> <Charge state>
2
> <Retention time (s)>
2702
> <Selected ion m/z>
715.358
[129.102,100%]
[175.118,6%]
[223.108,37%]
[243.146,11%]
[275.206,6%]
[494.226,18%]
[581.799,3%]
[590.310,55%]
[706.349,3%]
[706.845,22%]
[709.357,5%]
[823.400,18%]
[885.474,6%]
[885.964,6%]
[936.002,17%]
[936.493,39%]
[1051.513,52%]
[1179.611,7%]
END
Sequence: SYKDLNNEKYR (prob. 0.99)
Mods: none
Elemental formula: C62H96N18O21
Explained intensity: 64%
Backbone bonds with an ion: 6 of 10
Source protein: Amino acid ABC transporter, periplasmic amino acid-binding protein (PP_5024, Q88D05)
Protein positions: 136-146
Species: Pseudomonas putida
Measured neutral mass: 1428.701 Da
Interpreted peaks: 175.118 = y(1); 223.108 = a(2); 494.226 = b(4); 581.799 = y(9)-NH3++; 590.310 = y(9)++; 706.349 = prec-H2O++; 706.845 = prec-NH3++; 709.357 = y(5); 823.400 = y(6); 936.493 = y(7); 1051.513 = y(8); 1179.611 = y(9)

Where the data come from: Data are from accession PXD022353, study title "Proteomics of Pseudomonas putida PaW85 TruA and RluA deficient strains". Source species: Pseudomonas putida KT2440. Sample conditions: strain: PaW85 (KT2440 isogenic); material: whole cells; genotype: rluA deletion; medium: M9 glucose + casamino acids; time: mid-log phase. The proteins underwent trypsin digestion. Recorded on LTQ Orbitrap XL.